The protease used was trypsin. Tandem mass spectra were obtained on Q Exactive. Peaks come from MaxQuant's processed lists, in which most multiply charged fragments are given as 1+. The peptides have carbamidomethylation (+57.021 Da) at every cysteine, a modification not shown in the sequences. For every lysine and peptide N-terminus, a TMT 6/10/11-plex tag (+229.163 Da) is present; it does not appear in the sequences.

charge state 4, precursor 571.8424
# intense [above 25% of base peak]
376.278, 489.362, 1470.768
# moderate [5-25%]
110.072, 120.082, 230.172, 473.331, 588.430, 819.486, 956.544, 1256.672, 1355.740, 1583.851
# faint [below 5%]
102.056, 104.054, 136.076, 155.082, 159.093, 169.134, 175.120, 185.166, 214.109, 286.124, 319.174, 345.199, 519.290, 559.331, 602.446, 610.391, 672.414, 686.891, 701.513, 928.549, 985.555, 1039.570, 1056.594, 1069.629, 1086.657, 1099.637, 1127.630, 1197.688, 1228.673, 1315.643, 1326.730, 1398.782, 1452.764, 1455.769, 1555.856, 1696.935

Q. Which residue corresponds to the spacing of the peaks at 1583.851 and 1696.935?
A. The gap is 113.084, which matches leucine or isoleucine (L/I), residue mass 113.084.

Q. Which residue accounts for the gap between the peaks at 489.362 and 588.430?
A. The gap amounts to 99.068; the matching residue is valine (V) at residue mass 99.068.

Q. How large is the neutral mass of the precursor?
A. Subtract 1.00728 from the m/z and multiply the result by 4: 2283.340 Da.

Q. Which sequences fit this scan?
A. DIERLEAAEVDLLVLK [99%]

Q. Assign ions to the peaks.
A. 102.056 [imm E]; 230.172 [whole tag]; 345.199 [b1]; 376.278 [y1]; 489.362 [y2]; 559.331 [a3]; 588.430 [y3]; 701.513 [y4]; 985.555 [b6]; 1039.570 [b7-17]; 1056.594 [b7]; 1099.637 [a8]; 1127.630 [b8]; 1228.673 [a9]; 1256.672 [b9]; 1355.740 [b10]; 1452.764 [b11-18]; 1470.768 [b11]; 1555.856 [a12]; 1583.851 [b12]; 1696.935 [b13]

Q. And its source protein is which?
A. Large ribosomal subunit protein uL15 (rplO, Q0K638), residues 81 to 96.

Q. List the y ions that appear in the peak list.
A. y1, y2, y3 and y4.

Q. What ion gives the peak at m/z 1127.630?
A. m/z 1127.630 is labelled b8, which refers to the first 8 residues (DIERLEAA), charge 1+.